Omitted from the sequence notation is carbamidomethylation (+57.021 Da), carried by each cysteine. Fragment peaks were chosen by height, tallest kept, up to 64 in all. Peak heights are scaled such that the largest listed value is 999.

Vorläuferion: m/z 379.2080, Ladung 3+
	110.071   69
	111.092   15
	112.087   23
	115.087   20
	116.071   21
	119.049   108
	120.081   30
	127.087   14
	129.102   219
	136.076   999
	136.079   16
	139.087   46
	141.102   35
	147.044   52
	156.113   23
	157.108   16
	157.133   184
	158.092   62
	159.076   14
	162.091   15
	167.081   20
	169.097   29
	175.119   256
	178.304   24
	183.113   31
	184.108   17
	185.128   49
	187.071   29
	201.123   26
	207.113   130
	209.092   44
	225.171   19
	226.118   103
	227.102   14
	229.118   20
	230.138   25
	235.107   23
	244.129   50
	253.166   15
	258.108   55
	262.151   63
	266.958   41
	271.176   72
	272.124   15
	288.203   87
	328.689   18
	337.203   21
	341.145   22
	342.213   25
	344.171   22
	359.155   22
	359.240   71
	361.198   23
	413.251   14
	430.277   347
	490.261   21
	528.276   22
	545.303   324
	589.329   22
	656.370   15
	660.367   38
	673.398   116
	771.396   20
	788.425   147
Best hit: YALDKDAALR
Confidence in the match: very strong, 99%
Modified residues: none
Molecular formula: C50H82N14O16
Calculated monoisotopic mass: 1134.6033 Da
Precursor error: -1.0 ppm
Intensity explained: 72%
Bonds covered: 8 of 9
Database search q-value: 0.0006
Protein match: Voltage-dependent anion-selective channel protein 3 (O3P69_020226, A0AAW0TLF0)
Observed mass: 1134.602 Da
Order taken from the database: Y1-A2
Ion assignments:
ion	m/z
immonium Y	136.076
y4	430.277
y5	545.303
y1	175.119
AL-28 internal	157.133
y7	788.425
a2	207.113
y6	673.398
y2	288.203
y2-17	271.176
y3	359.240
y1-17	158.092
DAA internal	258.108
DK internal	244.129
AL internal	185.128
DA internal	187.071
LD-28 internal	201.123
y3-17	342.213
b2	235.107
immonium R-17	112.087
DKD internal	359.155
y5-17	528.276
y6^2	337.203
y7-17	771.396
LD internal	229.118
y6-17^2	328.689
y1-18	157.108
y6-17	656.370
y4-17	413.251
DA-28 internal	159.076

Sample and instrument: The biological material was derived from Scylla paramamosain. Protease used: trypsin. Acquisition: HCD on Orbitrap Fusion Lumos.